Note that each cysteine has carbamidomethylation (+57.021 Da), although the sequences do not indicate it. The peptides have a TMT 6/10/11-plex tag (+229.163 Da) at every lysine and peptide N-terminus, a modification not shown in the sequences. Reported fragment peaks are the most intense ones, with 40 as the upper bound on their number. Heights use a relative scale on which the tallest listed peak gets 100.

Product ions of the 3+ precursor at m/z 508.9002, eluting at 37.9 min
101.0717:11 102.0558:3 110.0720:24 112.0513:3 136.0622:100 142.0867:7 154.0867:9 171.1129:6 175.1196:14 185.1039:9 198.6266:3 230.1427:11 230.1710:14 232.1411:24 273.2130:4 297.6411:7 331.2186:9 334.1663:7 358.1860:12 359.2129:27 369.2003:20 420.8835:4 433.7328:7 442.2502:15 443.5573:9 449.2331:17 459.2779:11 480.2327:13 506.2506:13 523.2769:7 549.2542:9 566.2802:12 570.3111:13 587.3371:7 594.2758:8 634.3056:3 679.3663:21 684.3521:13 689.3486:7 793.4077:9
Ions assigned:
175.1196,y1 +R
232.1411,y2 +G
369.2003,y3 +H
185.1039,y3²⁺
359.2129,b1 +E
506.2506,b2 +M[Oxidation]
634.3056,b3 +Q
480.2327,y4-NH3
566.2802,y5-H3PO4
679.3663,y6-H3PO4
793.4077,y7-H3PO4
442.2502,b2-CH4SO
570.3111,b3-CH4SO
684.3521,b4-CH4SO
331.2186,a1
101.0717,immonium Q
102.0558,immonium E
110.0720,immonium H
230.1710,intact tag
Hits:
#1 EM[Oxidation]QNLS[Phospho]QHGR [99%]
PTMs: oxidation on M2 and phosphorylation on S6 | Matched intensity: 51% | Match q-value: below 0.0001 | Protein match: Secretory carrier-associated membrane protein 1 (Scamp1, Q8K021) | Residues: 107-116 | Precursor neutral mass: 1523.679 Da | Stretches of unproven order: N4-Q7

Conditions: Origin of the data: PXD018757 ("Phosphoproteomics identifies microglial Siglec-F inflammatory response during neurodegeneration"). This sample is of Mus musculus origin. Sample conditions: method: TMT labelled, phosphopeptide enrichment, LC-MS/MS. Digested with trypsin. The fragmentation method was HCD.